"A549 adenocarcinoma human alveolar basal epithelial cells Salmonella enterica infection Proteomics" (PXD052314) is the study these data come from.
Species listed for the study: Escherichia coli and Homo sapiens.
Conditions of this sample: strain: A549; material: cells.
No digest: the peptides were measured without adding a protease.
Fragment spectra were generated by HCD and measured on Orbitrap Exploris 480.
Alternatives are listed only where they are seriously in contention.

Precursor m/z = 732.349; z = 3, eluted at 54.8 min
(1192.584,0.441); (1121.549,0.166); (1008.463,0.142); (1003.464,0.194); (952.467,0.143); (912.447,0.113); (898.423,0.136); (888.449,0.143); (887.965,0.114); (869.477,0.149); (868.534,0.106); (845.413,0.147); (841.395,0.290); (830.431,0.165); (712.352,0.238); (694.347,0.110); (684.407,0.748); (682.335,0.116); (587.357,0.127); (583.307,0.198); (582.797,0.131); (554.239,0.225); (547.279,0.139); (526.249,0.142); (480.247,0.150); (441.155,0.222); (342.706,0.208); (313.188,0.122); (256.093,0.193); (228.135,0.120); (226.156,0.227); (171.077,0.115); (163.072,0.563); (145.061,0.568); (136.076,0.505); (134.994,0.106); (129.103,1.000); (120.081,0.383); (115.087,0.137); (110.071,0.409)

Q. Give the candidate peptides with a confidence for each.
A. DMGHLKYYLAPKIEDEEGS, probability 99%

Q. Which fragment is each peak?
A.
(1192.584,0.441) b10; (1121.549,0.166) b9; (1008.463,0.142) b8; (1003.464,0.194) y9; (952.467,0.143) b16++; (912.447,0.113) ?; (898.423,0.136) ?; (888.449,0.143) ?; (887.965,0.114) ?; (869.477,0.149) ?; (868.534,0.106) ?; (845.413,0.147) ?; (841.395,0.290) ?; (830.431,0.165) b14++; (712.352,0.238) int. PKIEDE; (694.347,0.110) ?; (684.407,0.748) ?; (682.335,0.116) b6; (587.357,0.127) ?; (583.307,0.198) int. PKIED; (582.797,0.131) ?; (554.239,0.225) b5; (547.279,0.139) ?; (526.249,0.142) ?; (480.247,0.150) ?; (441.155,0.222) b4; (342.706,0.208) ?; (313.188,0.122) ?; (256.093,0.193) ?; (228.135,0.120) ?; (226.156,0.227) int. PK; (171.077,0.115) ?; (163.072,0.563) y2; (145.061,0.568) y2-H2O; (136.076,0.505) immonium Y; (134.994,0.106) ?; (129.103,1.000) ?; (120.081,0.383) ?; (115.087,0.137) ?; (110.071,0.409) immonium H

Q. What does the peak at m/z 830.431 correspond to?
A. At m/z 830.431: b14++, corresponding to the first 14 residues (DMGHLKYYLAPKIE), charge 2+.

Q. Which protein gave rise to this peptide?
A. Proliferating cell nuclear antigen (PCNA, P12004, Homo sapiens), residues 243 to 261.